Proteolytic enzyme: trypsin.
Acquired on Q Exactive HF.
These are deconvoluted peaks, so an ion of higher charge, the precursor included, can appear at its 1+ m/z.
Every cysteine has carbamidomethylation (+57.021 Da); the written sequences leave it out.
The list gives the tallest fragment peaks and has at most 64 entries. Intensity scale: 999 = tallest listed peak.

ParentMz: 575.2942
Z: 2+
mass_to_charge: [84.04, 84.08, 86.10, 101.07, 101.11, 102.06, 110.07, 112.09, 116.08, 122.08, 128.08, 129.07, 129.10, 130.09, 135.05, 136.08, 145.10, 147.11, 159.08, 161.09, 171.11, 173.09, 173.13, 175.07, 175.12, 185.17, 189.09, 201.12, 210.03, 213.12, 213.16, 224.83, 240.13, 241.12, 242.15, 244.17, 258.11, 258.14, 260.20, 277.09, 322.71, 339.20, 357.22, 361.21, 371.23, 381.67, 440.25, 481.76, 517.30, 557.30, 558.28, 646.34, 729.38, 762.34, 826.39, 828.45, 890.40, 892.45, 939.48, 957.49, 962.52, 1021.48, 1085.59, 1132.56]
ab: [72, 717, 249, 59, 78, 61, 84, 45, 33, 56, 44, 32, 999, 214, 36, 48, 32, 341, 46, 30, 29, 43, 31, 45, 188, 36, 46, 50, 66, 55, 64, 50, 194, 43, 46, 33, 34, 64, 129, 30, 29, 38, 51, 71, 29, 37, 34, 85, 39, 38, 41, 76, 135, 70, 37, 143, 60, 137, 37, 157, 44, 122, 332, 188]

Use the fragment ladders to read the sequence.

The precursor has m/z 575.2942 and charge 2+, which gives a neutral mass of 1148.574 Da.

Reading from the C-terminal end, the y series starts at water plus a proton (19.018):
y1 147.11: +128.09 = K
y2 260.20: +113.09 = L/I
y4 517.30: +257.10 = perhaps A + W, or C(+57.02) + P, or E + Q (order unknown)
y5 646.34: +129.04 = E
y7 892.45: +246.11 = perhaps M(+15.99) + V (order unknown)
y8 1021.48: +129.03 = E
Last y ion to whole peptide (MH+): 128.10 = K

The b ladder begins at 1.007 (a proton) and is read from the N-terminus:
b2 258.14: +257.13 = perhaps A + W, or E + K, or R + T (order unknown)
b3 357.22: +99.08 = V
b 762.34: +405.12 = an open gap
b 890.40: +128.06 = Q
Final b -> MH+ less water: 241.17 = perhaps K + L/I (order unknown)

From b 357.22, y 646.34 and the neutral mass: 147.03 = M(+15.99)
From b 762.34, y 517.30 and the neutral mass: 129.05 = E

The matching peptide is KEVM(ox)EEQLK; 1148.575 Da is its calculated mass. These steps cannot tell L from I.

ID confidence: almost certain, 99%
Interpreted peaks: 84.04 is imm(E-H2O), 84.08 is imm(K-NH3), 86.10 is imm(L/I), 101.07 is imm(Q), 101.11 is a1, 102.06 is imm(E), 129.10 is y1-H2O, 130.09 is y1-NH3, 147.11 is y1, 240.13 is b2-H2O, 241.12 is b2-NH3, 258.14 is b2, 260.20 is y2, 339.20 is b3-H2O, 357.22 is b3, 371.23 is y3-NH3, 381.67 is b6++, 440.25 is b4-CH4SO, 517.30 is y4, 646.34 is y5, 762.34 is b6, 828.45 is y7-CH4SO, 890.40 is b7, 892.45 is y7, 939.48 is b8-CH4SO, 957.49 is y8-CH4SO, 1021.48 is y8